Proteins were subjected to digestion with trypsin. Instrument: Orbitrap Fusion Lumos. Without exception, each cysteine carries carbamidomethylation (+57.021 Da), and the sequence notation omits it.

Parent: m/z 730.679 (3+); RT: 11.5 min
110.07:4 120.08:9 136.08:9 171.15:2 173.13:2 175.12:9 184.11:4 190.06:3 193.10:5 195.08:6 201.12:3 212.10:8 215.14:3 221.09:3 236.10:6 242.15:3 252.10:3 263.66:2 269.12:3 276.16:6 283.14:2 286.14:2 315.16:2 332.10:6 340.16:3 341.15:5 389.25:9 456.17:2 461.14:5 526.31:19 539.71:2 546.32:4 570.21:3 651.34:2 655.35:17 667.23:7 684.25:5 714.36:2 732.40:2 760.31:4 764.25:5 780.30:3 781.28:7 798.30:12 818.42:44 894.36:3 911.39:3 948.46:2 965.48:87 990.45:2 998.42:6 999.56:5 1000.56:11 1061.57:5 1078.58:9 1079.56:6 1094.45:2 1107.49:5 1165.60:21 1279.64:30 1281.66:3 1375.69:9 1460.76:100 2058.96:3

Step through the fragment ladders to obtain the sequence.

The precursor's neutral mass is 2189.015 Da, given m/z 730.679 and charge 3+.

y series from the C-terminal end, starting value H2O + H+ (19.018):
y1 175.12: +156.10 = R
y2 276.16: +101.04 = T
y3 389.25: +113.09 = L/I
y4 526.31: +137.06 = H
y5 655.35: +129.04 = E
y6 818.42: +163.07 = Y
y7 965.48: +147.06 = F
y8 1078.58: +113.10 = L/I
y9 1165.60: +87.02 = S
y10 1279.64: +114.04 = N
The gap from the last y ion to the whole peptide (MH+) is 910.38, which corresponds to an unread stretch

b ladder, starting at 1.007 for a proton, read from the N-terminus:
b2 212.10: +211.09 = a gap that could be N + P
b3 269.12: +57.02 = G
b4 340.16: +71.04 = A
b6 570.21: +230.05 = a mass that would fit D + D
b7 684.25: +114.04 = N
b8 798.30: +114.05 = N
b9 911.39: +113.09 = L/I

Partial sequence: (211.09 Da)GA(230.05 Da)NNLNSLFYEHLTR. Leu and Ile weigh the same, so both are written L.

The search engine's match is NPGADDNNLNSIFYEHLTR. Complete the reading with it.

Gap 211.09 -> NP (211.096)
Gap 230.05 -> DD (230.054)
Calculated mass 2189.014 Da; observed 2189.015 Da.

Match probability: 0.99
Identified fragments: imm H = 110.07, imm F = 120.08, imm Y = 136.08, SI-CO internal = 173.13, y1 = 175.12, a2 = 184.11, b2-NH3 = 195.08, SI internal = 201.12, b2 = 212.10, LT internal = 215.14, b3-NH3 = 252.10, y4++ = 263.66, b3 = 269.12, y2 = 276.16, LNS internal = 315.16, b4 = 340.16, PGAD internal = 341.15, y3 = 389.25, PGADD internal = 456.17, y4 = 526.31, b6 = 570.21, y5 = 655.35, b7-NH3 = 667.23, b7 = 684.25, b8-H2O = 780.30, b8-NH3 = 781.28, b8 = 798.30, y6 = 818.42, b9-NH3 = 894.36, b9 = 911.39, y7-NH3 = 948.46, y7 = 965.48, y8 = 1078.58, b11-H2O = 1094.45, y9 = 1165.60, y10 = 1279.64, y11-NH3 = 1375.69, y18-NH3 = 2058.96